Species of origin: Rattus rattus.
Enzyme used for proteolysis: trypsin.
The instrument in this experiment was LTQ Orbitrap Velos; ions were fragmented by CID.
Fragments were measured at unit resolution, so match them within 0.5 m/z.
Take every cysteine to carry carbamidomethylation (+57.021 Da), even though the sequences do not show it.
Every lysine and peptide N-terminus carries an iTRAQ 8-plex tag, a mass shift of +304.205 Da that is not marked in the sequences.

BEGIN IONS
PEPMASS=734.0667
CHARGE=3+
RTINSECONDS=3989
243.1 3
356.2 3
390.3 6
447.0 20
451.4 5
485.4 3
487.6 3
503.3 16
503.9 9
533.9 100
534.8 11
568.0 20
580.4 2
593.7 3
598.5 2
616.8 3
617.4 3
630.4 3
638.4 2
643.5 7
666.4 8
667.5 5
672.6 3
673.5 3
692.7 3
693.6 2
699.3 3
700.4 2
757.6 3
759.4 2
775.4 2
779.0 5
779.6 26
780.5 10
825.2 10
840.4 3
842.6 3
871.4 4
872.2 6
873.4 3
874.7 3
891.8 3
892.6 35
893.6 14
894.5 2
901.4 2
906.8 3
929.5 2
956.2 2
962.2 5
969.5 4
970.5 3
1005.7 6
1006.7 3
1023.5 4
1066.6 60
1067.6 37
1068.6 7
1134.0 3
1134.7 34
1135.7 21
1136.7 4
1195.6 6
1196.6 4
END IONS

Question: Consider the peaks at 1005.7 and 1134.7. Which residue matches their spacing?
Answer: Difference 129.0, in line with glutamate (E) (residue mass 129.0).

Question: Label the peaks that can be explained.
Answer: 447.0 = b5(2+); 485.4 = y7(2+); 503.3 = b6(2+); 533.9 = y8(2+); 568.0 = b7(2+); 598.5 = y9(2+); 630.4 = y4; 638.4 = a3; 666.4 = b3; 779.6 = b4; 780.5 = b4 isotope; 892.6 = b5; 893.6 = b5 isotope; 969.5 = y7; 970.5 = y7 isotope; 1005.7 = b6; 1006.7 = b6 isotope; 1066.6 = y8; 1067.6 = y8 isotope; 1134.7 = b7; 1135.7 = b7 isotope; 1195.6 = y9; 1196.6 = y9 isotope

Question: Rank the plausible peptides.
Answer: FDVILLEPPLEEYYR (99%)

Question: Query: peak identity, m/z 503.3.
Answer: At m/z 503.3: b6(2+), corresponding to the first 6 residues (FDVILL), charge 2+.

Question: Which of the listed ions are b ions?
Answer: b3, b4, b5, b6 and b7.